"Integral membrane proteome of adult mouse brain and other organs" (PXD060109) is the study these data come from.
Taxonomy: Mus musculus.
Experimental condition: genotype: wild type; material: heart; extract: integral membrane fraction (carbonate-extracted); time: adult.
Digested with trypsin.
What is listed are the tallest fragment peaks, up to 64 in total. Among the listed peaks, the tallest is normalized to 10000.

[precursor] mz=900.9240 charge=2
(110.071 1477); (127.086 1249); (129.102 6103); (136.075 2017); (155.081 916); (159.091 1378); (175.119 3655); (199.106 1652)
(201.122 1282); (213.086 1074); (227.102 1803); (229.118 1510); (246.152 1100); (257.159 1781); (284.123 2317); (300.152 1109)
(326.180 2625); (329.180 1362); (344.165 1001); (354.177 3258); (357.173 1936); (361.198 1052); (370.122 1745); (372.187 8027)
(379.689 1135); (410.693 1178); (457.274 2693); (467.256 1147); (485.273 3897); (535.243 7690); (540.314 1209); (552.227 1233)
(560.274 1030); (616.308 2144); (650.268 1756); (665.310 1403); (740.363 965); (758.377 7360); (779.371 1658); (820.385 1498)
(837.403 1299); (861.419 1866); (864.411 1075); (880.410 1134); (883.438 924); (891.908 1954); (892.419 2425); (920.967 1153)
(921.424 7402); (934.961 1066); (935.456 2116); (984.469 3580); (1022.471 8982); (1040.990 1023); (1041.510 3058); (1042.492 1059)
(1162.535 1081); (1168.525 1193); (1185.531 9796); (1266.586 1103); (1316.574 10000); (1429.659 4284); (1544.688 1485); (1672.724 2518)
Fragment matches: {"y1": 175.12, "y2": 361.20, "y3": 535.24, "y4": 650.27, "y6": 864.41, "y7": 921.42, "y8": 1022.47, "y9": 1185.53, "y10": 1316.57, "y11": 1429.66, "y12": 1544.69, "y14": 1672.72, "b3": 257.16, "b4": 372.19, "b5": 485.27, "b6": 616.31, "b7": 779.37, "b8": 880.41, "b12": 1266.59, "y2-NH3": 344.17, "y9-NH3": 1168.53, "b4-H2O": 354.18, "b5-H2O": 467.26, "a5": 457.27, "prec-H2O++": 891.91, "prec-NH3++": 892.42, "internal-DI-CO": 201.12, "internal-DI": 229.12, "internal-ADI": 300.15, "internal-GADI": 357.17, "imm. Y": 136.08, "imm. W": 159.09}
Putative peptide: KGADIMYTGTLDC(pam)WR (0.90)
PTMs: propionamide on C13
Formula: C78H121N21O24S2
Calculated mass: 1799.8335 Da
Matched intensity: 64%
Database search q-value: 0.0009
Measured neutral mass: 1799.833 Da
Residues whose order the peaks leave open: G2-A3, T10-L11